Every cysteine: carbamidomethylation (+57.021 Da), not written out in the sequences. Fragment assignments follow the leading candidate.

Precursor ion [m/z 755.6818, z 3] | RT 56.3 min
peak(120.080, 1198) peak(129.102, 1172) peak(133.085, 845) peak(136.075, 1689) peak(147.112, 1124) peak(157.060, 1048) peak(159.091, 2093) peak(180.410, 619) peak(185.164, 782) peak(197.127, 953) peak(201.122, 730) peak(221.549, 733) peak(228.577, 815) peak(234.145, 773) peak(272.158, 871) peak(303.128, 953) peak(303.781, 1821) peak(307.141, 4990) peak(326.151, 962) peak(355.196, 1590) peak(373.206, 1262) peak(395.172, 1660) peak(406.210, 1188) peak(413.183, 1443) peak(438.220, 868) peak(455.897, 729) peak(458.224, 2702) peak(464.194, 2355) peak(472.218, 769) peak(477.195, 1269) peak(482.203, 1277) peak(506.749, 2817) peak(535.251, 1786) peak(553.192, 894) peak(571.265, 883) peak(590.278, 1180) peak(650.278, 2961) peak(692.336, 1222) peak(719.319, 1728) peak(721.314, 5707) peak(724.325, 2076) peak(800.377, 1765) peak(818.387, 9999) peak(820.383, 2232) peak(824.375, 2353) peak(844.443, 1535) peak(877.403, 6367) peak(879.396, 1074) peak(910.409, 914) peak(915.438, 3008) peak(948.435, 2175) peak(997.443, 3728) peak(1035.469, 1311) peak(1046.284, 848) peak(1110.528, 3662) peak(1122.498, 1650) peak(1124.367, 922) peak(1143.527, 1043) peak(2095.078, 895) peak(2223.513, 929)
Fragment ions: 147.112 (y1 +K), 307.141 (y2 +C), 406.210 (y3 +V), 535.251 (y4 +E), 650.278 (y5 +D), 721.314 (y6 +A), 820.383 (y7 +V), 877.403 (y8 +G), 948.435 (y9 +A), 1035.469 (y10 +S), 1122.498 (y11 +S), 724.325 (y14²⁺ +PPM), 197.127 (b2 +VP), 818.387 (b7), 915.438 (b8 +P), 1143.527 (b10 +PM), 129.102 (y1-H2O), 800.377 (b7-H2O), 303.128 (int SSAG), 326.151 (int PPM), 413.183 (int PPMS), 477.195 (int PTYD), 590.278 (int PTYDL), 719.319 (int PTYDLE), 136.075 (Y immonium)
Proposed sequence: VPTYDLEPPMSSAGVADEVCK
P(correct): 0.99
Modifications: only the fixed ones
Elemental formula: C97H153N23O35S2
Mass error: -4.6 ppm
From protein: 2,3-bisphosphoglycerate-independent phosphoglycerate mutase (LOC116302246, A0A6P8IKM3)
Neutral mass: 2264.024 Da

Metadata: The sample was prepared from Actinia fragacea. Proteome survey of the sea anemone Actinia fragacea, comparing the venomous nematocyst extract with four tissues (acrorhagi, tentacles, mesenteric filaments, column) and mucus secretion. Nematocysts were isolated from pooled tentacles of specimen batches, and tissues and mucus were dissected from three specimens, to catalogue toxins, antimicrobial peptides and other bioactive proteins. Protein cleavage by trypsin. Spectra were recorded on Q Exactive HF using HCD fragmentation.